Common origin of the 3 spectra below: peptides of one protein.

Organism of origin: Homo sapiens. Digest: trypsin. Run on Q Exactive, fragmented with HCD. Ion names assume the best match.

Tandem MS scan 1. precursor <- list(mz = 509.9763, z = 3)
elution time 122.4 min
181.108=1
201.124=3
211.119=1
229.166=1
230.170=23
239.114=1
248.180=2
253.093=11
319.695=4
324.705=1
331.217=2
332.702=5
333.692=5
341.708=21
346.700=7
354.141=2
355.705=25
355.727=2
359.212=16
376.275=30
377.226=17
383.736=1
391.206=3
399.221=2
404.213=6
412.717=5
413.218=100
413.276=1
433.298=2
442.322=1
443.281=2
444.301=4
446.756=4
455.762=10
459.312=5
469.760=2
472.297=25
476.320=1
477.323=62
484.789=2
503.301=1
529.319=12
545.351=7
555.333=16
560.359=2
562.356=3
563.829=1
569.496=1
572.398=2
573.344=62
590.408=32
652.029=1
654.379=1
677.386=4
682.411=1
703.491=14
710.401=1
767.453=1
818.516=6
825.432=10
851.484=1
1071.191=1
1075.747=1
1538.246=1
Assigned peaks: y1 at 376.275; y2 at 477.323; y3 at 590.408; y4 at 703.491; y5 at 818.516; b1 at 359.212; b2 at 472.297; b3 at 573.344; b4 at 710.401; b4^2 at 355.705; b5 at 825.432; b5^2 at 413.218; b6^2 at 469.760; y2-H2O at 459.312; y3-H2O at 572.398; b3-H2O at 555.333; b4-H2O^2 at 346.700; b5-H2O^2 at 404.213; a1 at 331.217; a2 at 444.301; a3 at 545.351; a4 at 682.411; internal-TH-CO at 211.119; internal-TH at 239.114; internal-HD at 253.093; internal-THD at 354.141; tag ion at 230.170
Putative peptide: (tmt)-ELTHDIITK(tmt)
How sure: high, 99%

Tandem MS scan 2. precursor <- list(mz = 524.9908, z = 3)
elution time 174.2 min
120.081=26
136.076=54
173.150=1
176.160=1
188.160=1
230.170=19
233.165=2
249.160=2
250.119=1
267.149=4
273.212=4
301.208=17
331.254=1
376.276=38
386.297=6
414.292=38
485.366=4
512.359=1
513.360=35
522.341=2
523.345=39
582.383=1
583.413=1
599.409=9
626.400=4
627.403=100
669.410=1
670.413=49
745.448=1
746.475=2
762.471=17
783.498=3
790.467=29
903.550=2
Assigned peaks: y1 at 376.276; y2 at 523.345; y3 at 670.413; y4 at 783.498; b1 at 301.208; b2 at 414.292; b3 at 513.360; b4 at 627.403; b5 at 790.467; b6 at 903.550; a1 at 273.212; a2 at 386.297; a3 at 485.366; a4 at 599.409; a5 at 762.471; F immonium at 120.081; Y immonium at 136.076; tag ion at 230.170
Putative peptide: (tmt)-ALVNYIFFK(tmt)
How sure: high, 99%

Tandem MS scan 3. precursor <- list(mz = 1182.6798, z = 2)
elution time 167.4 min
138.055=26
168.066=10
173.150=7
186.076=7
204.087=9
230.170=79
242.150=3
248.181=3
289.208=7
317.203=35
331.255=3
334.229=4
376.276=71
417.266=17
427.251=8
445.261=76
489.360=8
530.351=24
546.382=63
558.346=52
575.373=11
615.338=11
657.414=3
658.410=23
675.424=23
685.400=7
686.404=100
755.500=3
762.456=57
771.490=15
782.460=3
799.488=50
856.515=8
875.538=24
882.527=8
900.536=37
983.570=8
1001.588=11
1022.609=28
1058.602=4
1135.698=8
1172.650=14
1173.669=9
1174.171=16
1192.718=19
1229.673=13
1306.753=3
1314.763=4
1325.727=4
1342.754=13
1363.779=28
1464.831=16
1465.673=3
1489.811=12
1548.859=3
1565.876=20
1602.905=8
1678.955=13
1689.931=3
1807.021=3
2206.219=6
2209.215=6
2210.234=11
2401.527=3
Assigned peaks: y1 at 376.276; y2 at 489.360; y3 at 546.382; y4 at 675.424; y5 at 762.456; y6 at 875.538; y7 at 1022.609; y8 at 1135.698; y9 at 1192.718; y10 at 1306.753; y11 at 1363.779; y12 at 1464.831; y13 at 1565.876; y14 at 1678.955; y15 at 1807.021; b1 at 317.203; b2 at 445.261; b3 at 558.346; b4 at 686.404; b5 at 799.488; b6 at 900.536; b7 at 1001.588; b8 at 1058.602; b9 at 1172.650; b10 at 1229.673; b11 at 1342.754; b12 at 1489.811; b13 at 1602.905; b14 at 1689.931; y4-H2O at 657.414; y13-NH3 at 1548.859; b2-H2O at 427.251; b5-NH3 at 782.460; b6-H2O at 882.527; b7-H2O at 983.570; b11-NH3 at 1325.727; a1 at 289.208; a2 at 417.266; a3 at 530.351; a4 at 658.410; a5 at 771.490; a11 at 1314.763; p-H2O^2 at 1173.669; p-NH3^2 at 1174.171; internal-QL at 242.150; tag ion at 230.170
Putative peptide: (tmt)-SQLQLTTGNGLFLSEGLK(tmt)
How sure: high, 99%

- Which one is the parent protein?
  Alpha-1-antitrypsin (SERPINA1, P01009).

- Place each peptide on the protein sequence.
  SQLQLTTGNGLFLSEGLK (132-149), ALVNYIFFK (207-215), ELTHDIITK (290-298).

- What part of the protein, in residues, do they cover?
  36 of 418 residues (9%).